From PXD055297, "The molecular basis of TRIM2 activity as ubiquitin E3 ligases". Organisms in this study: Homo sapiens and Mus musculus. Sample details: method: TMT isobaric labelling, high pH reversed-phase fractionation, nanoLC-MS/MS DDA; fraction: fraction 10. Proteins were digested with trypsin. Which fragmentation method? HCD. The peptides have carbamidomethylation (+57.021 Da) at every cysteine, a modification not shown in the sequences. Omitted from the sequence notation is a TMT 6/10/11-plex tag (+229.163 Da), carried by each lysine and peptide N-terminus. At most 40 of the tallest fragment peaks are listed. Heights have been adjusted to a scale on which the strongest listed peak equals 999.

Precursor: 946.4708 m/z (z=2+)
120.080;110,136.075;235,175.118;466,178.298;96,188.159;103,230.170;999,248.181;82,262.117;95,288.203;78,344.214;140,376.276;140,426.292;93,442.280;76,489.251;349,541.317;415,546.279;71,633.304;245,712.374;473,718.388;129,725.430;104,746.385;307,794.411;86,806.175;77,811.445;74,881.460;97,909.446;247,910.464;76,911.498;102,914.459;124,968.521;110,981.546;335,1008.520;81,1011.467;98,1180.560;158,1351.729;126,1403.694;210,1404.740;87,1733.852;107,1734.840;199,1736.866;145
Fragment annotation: y1 +R (175.118), y2 +I (288.203), y5 +FNY (712.374), y12 (1403.694), b3 +GSD (489.251), b4 +G (546.279), b5 +S (633.304), b6 +L (746.385), b7 +Y (909.446), b8 +V (1008.520), b10 +GD (1180.560), a6 (718.388), a7 (881.460), int. FN (262.117), immonium F (120.080), immonium Y (136.075), cleaved tag (230.170)
Suggested sequence: GSDGSLYVGDFNYIR
Confidence: 99%
Runners-up: none close
Backbone bonds with an ion: 9 of 14
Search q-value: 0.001
Neutral mass: 1890.927 Da
Cleavage: one end was not made by the enzyme
Stretches of unproven order: G1-D3, G9-D10, F11-Y13